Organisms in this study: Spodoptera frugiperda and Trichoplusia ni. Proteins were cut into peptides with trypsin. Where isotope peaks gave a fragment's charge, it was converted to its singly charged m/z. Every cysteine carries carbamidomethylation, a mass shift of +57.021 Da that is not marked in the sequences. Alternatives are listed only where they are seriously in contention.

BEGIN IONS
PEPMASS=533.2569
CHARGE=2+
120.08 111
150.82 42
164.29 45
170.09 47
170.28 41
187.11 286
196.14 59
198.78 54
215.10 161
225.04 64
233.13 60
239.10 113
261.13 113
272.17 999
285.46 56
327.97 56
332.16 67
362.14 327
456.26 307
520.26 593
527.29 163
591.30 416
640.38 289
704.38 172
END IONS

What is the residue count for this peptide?
A total of 9 residues.

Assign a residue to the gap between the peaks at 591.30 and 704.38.
The residue matching the gap of 113.08 is leucine or isoleucine (L/I), residue mass 113.08.

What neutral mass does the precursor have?
With 1.00728 as the proton mass, (m/z − 1.00728) × 2 = 1064.499 Da.

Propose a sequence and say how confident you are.
DVM[+15.9949]LAPTM[+15.9949]R (prob. 99%)

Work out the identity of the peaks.
y4+ (520.26), y5+ (591.30), y6+ (704.38), b2+ (215.10), b3+ (362.14), y4-CH4SO+ (456.26), a2+ (187.11), int M[+15.9949]L-CO (233.13), int M[+15.9949]L (261.13), int M[+15.9949]LA (332.16)